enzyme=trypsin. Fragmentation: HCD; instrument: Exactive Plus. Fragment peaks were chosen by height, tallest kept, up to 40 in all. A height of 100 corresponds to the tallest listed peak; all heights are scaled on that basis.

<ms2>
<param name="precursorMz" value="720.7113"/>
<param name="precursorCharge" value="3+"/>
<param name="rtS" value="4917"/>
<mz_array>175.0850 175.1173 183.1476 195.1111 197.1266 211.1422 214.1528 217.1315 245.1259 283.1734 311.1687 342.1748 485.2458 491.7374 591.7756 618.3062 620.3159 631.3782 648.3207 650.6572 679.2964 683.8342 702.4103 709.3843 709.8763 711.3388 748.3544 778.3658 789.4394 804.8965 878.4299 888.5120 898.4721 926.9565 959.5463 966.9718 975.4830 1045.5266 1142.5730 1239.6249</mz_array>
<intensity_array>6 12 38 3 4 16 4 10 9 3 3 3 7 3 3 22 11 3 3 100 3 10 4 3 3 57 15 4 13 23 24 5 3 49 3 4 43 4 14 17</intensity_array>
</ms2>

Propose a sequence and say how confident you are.
PLPPFIEALAERDPEFYR
Probability: 99%

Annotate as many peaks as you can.
175.1173 = y1 | 485.2458 = y3 | 711.3388 = y5 | 491.7374 = y7^2 | 591.7756 = y9^2 | 648.3207 = y10^2 | 683.8342 = y11^2 | 748.3544 = y12^2 | 804.8965 = y13^2 | 878.4299 = y14^2 | 926.9565 = y15^2 | 618.3062 = y15^3 | 975.4830 = y16^2 | 650.6572 = y16^3 | 211.1422 = b2 | 966.9718 = y16-17^2 | 183.1476 = a2 | 195.1111 = int. PP | 217.1315 = int. PF-28 | 245.1259 = int. PF